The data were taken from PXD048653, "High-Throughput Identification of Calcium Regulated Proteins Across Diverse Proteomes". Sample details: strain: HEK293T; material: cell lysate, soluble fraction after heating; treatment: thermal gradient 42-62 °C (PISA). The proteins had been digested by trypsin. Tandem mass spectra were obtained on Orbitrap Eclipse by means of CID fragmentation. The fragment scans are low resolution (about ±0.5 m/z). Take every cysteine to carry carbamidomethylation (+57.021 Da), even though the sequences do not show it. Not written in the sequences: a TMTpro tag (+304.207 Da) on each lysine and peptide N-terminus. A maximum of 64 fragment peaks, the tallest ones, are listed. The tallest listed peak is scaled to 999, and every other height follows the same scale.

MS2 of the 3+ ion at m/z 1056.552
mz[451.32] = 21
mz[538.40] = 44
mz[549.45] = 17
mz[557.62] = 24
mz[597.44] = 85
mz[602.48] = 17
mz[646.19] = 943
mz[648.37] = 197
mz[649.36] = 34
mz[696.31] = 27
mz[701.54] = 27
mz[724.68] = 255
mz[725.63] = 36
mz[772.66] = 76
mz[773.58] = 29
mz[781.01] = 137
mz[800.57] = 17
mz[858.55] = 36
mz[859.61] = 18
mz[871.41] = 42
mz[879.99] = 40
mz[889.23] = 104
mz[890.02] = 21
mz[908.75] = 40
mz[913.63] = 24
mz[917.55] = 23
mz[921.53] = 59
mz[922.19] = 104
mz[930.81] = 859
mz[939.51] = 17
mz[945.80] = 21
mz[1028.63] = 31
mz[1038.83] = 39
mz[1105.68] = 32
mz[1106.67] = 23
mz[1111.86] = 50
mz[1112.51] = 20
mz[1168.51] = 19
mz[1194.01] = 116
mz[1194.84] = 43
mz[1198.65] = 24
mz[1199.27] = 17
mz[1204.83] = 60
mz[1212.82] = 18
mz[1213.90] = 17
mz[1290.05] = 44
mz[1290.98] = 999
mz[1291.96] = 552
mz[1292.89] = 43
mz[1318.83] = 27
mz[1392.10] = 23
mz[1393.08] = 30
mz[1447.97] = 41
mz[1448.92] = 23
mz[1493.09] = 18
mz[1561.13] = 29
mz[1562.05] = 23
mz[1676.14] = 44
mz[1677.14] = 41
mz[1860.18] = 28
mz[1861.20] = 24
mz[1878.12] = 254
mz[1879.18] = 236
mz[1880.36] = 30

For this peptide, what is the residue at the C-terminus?
It is lysine (K).

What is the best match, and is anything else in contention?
{"EDVPLSCVNEIDTTPPPQVAYSK": 0.99}

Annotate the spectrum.
- y1, 451.32
- y2, 538.40
- y3, 701.54
- y4, 772.66
- y8, 1194.01
- y8++, 597.44
- y9, 1290.98
- y9++, 646.19
- y10, 1392.10
- y11, 1493.09
- b2, 549.45
- b3, 648.37
- b5, 858.55
- b6, 945.80
- b7, 1105.68
- b8, 1204.83
- b9, 1318.83
- b10, 1447.97
- b10++, 724.68
- b11, 1561.13
- b11++, 781.01
- b12, 1676.14
- b13++, 889.23
- b14, 1878.12
- b14-H2O, 1860.18
- b14-H2O++, 930.81
- b3 iso1, 649.36
- y4 iso1, 773.58
- b5 iso1, 859.61
- b7 iso1, 1106.67
- y8 iso1, 1194.84
- y9 iso1, 1291.96
- b10 iso1, 1448.92
- b11 iso1, 1562.05
- b12 iso1, 1677.14
- b14-H2O iso1, 1861.20
- b14 iso1, 1879.18

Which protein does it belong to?
Histone-lysine N-methyltransferase SETDB1 (SETDB1, Q15047), residues 687 to 709.

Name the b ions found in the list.
b2, b3, b5, b6, b7, b8, b9, b10, b11, b12, b13 and b14.

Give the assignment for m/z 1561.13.
m/z 1561.13 = b11; the first 11 residues (EDVPLSCVNEI), charge 1+.